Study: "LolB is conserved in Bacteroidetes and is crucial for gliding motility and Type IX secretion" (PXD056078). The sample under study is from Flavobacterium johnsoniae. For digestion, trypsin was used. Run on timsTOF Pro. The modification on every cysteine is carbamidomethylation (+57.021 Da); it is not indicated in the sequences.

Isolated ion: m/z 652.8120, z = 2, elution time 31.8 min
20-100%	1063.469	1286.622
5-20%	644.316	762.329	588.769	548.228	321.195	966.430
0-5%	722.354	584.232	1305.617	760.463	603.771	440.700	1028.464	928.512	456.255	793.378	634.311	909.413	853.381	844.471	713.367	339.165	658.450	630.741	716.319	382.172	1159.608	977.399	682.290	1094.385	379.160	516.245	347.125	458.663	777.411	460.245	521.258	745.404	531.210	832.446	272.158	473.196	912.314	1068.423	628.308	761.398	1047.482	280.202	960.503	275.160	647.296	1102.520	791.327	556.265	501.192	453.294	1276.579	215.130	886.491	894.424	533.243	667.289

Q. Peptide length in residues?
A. 12 residues in total.

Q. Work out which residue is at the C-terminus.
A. It is lysine (K).

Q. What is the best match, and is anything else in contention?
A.
1) QLPGFDVDNDGK | very high

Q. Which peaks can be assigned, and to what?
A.
- b3-H2O, 321.195
- int(PGFDV), 516.245
- y5-NH3, 531.210
- y5, 548.228
- y11++, 588.769
- y6, 647.296
- y7, 762.329
- y8, 909.413
- y9, 966.430
- y10, 1063.469

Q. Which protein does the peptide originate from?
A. Outer membrane protein beta-barrel domain-containing protein (BKM63_10535, A0A1J7BU00), residues 154 to 165; the same sequence is also encoded elsewhere (other genes: 1).

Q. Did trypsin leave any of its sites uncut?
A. It has none.

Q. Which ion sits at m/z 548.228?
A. m/z 548.228 corresponds to y5, i.e. the last 5 residues (DNDGK), charge 1+.

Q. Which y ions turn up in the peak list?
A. y5, y6, y7, y8, y9, y10 and y11.